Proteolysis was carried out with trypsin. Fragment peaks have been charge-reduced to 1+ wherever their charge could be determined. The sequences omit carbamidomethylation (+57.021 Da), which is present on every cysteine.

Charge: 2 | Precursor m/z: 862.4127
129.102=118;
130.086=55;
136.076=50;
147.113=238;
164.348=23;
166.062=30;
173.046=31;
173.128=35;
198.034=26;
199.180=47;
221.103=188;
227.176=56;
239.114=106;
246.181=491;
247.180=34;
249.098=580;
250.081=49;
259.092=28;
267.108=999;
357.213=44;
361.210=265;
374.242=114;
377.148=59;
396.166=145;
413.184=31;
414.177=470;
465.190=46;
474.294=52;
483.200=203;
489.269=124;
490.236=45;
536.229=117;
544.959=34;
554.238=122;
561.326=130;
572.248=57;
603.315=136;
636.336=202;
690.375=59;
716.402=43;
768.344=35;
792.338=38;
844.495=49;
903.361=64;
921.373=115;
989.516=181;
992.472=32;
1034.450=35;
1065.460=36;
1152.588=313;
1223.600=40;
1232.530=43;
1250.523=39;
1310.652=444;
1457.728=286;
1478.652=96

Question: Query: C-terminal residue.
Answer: Lysine, written K.

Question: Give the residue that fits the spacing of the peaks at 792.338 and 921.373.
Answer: Spacing 129.035 -> glutamate (E), residue mass 129.043.

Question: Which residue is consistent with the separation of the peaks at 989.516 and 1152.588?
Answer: Measured gap 163.072 versus residue mass 163.063: a match to tyrosine (Y).

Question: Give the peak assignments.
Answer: {"267.108": "b2+", "249.098": "b2-H2O+", "246.181": "y2+", "414.177": "b3+", "1310.652": "y12+", "1152.588": "y10+", "1457.728": "y13+", "361.210": "y3+", "147.113": "y1+", "483.200": "b4-H2O+", "989.516": "y9+", "396.166": "b3-H2O+", "603.315": "y11-H2O++", "561.326": "y5+", "554.238": "b5-H2O+", "129.102": "y1-H2O+", "921.373": "b8+", "239.114": "a2+", "1478.652": "b13+", "903.361": "b8-H2O+", "690.375": "y6+", "572.248": "b5+", "130.086": "y1-NH3+", "474.294": "y4+", "136.076": "imm Y", "1232.530": "b11-H2O+", "1223.600": "y11+", "1250.523": "b11+", "792.338": "b7+", "1034.450": "b9+"}

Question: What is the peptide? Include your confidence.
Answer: EHFSAYGEIESIN[+0.9840]VK
Match confidence: high
Next best: none close

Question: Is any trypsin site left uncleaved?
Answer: No site was missed.